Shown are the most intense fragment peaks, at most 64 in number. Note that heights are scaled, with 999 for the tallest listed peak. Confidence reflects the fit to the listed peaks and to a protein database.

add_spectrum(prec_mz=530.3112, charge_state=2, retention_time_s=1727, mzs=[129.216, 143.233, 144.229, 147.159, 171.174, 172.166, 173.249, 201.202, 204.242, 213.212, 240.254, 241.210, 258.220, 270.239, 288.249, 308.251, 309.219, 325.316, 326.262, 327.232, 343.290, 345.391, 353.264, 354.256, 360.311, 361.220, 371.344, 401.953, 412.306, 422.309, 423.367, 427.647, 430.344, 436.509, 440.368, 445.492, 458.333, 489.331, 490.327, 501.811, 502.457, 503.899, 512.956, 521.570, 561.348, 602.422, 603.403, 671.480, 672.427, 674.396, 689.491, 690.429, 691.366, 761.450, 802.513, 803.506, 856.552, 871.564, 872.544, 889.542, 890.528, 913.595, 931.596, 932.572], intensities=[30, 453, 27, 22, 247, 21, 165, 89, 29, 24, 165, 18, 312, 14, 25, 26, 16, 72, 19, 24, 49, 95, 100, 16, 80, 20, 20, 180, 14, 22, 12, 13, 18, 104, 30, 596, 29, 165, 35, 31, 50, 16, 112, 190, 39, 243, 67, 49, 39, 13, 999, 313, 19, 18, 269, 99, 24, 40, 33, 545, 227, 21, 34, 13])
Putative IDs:
1. GLSLSIERGK - possible
Fragment ions: none

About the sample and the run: The sample: run type: standard. Ion dissociation was performed by HCD. Origin: chemical peptide synthesis.